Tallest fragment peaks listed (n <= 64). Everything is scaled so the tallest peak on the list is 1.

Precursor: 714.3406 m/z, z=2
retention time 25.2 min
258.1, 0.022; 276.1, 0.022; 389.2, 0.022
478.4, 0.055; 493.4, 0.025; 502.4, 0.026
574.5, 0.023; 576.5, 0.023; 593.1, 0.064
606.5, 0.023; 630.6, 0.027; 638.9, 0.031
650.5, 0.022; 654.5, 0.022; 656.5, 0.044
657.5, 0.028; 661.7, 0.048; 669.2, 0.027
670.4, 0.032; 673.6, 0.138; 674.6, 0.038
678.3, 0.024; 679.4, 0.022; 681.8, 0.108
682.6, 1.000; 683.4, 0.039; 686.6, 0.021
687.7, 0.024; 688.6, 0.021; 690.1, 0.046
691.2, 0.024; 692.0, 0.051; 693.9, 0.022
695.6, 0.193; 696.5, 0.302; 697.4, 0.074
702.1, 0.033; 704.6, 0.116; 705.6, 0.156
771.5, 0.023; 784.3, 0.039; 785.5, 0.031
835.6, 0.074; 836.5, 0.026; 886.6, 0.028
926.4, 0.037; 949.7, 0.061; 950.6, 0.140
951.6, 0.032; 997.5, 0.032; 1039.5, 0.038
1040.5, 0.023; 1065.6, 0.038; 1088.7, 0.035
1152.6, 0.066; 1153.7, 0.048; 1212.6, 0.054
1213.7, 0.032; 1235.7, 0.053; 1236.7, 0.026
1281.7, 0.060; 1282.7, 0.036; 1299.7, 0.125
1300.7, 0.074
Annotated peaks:
276.1 y(2) +EK
389.2 y(3) +I
502.4 y(4) +L
835.6 y(7) +DAM(+15.99)
950.6 y(8) +D
1065.6 y(9) +N(+0.98)
1212.6 y(10) +F
1299.7 y(11) +S
478.4 b(4)
926.4 b(8)
1039.5 b(9) +L
1152.6 b(10) +I
258.1 y(2)-H2O
705.6 precursor-H2O²⁺
836.5 y(7) iso1
951.6 y(8) iso1
1040.5 b(9) iso1
1153.7 b(10) iso1
1213.7 y(10) iso1
1300.7 y(11) iso1
Putative peptide: KSFN(+0.98)DDAM(+15.99)LIEK (99%)
Formula: C61H98N14O23S | Monoisotopic mass: 1426.6650 Da | Mass error: +1.2 ppm | Intensity explained: 26% | Bond coverage: 8 of 11 | Protein's organism: Homo sapiens

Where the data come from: Source species: Homo sapiens. The study maps proteins bound to the long non-coding RNA TUG1 in HEK293T cells by CRISPR-guided proximity biotinylation (CARPID) followed by quantitative mass spectrometry, under normal conditions and after camptothecin treatment. MALAT1-targeted CARPID serves as a specificity comparison. Experimental condition: strain: HEK293T; material: cells; treatment: bait: MALAT1-targeting guide RNA; method: CARPID proximity labelling, LC-MS/MS. Protein cleavage by trypsin. Expect fragment mass errors of up to 0.5 m/z.